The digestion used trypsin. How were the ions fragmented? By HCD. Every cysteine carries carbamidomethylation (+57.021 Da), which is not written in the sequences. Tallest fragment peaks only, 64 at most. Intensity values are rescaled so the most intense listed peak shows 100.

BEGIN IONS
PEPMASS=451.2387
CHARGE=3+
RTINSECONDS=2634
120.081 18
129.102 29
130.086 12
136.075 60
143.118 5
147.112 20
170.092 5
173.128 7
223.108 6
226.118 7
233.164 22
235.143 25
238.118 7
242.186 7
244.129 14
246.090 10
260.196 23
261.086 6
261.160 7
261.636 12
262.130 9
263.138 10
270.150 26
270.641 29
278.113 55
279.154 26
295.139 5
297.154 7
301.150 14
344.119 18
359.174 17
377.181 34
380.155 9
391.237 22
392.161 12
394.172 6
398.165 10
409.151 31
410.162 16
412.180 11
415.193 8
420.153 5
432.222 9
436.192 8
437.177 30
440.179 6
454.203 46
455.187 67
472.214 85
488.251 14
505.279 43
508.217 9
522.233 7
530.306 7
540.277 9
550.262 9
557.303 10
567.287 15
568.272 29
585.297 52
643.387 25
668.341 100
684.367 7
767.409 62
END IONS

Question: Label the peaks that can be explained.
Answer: {"y1": 147.112, "y2": 260.196, "y3": 391.237, "y4": 505.279, "y5": 668.341, "y6": 767.409, "b2": 244.129, "b3": 301.150, "b4": 415.193, "b5": 472.214, "b6": 585.297, "b7": 684.367, "y1-H2O": 129.102, "y1-NH3": 130.086, "y2-H2O": 242.186, "y4-NH3": 488.251, "b2-H2O": 226.118, "b4-NH3": 398.165, "b5-H2O": 454.203, "b5-NH3": 455.187, "b6-H2O": 567.287, "b6-NH3": 568.272, "a6": 557.303, "int VY-CO": 235.143, "int NM": 246.090, "int VY": 263.138, "int YN": 278.113, "int DGNG": 344.119, "int NML": 359.174, "int VYN": 377.181, "int YNM": 409.151, "int VYNM": 508.217, "int YNML": 522.233, "Imm-Y": 136.075}

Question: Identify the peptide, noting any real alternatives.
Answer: KDGNGIVYNMLK - 99%